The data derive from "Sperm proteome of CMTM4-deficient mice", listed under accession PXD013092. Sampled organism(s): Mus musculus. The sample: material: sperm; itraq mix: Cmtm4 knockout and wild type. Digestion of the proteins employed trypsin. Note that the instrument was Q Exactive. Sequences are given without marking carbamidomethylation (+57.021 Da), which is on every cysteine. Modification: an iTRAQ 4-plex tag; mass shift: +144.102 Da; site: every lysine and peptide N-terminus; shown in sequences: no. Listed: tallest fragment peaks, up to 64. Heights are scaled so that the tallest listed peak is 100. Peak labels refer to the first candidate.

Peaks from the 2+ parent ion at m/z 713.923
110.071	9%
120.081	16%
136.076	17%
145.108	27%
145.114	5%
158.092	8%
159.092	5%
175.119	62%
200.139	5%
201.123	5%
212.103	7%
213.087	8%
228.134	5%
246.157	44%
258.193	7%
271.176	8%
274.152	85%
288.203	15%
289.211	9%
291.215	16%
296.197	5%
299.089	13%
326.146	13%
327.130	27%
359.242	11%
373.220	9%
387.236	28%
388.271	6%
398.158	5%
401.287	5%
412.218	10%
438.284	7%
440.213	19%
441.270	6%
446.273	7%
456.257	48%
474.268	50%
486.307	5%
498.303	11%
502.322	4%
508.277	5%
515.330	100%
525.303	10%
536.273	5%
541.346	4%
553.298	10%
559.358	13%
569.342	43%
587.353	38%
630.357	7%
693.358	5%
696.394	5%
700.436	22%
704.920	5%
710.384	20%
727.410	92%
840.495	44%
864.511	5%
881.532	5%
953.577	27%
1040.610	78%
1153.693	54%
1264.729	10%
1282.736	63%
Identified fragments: y1 175.119 | y2 288.203 | y3 401.287 | y4 515.330 | y5 630.357 | y6 727.410 | y7 840.495 | y8 953.577 | y9 1040.610 | y10 1153.693 | b1 274.152 | b2 387.236 | b3 474.268 | b4 587.353 | b5 700.436 | y1-NH3 158.092 | y2-NH3 271.176 | y4-NH3 498.303 | y6-NH3 710.384 | b3-H2O 456.257 | b4-H2O 569.342 | a1 246.157 | a2 359.242 | a3 446.273 | a4 559.358 | precursor-H2O^2 704.920 | internal NL-CO 200.139 | internal IS 201.123 | internal PD 213.087 | internal NL 228.134 | internal PDN 327.130 | internal LPDN 440.213 | internal PDNLL 553.298 | whole tag 145.108
Best hit: EISLLPDNLLR, 99%
Calculated monoisotopic mass: 1425.8313 Da
Matched intensity: 78%
Protein's organism: Mus musculus
Order not shown by the fragments: none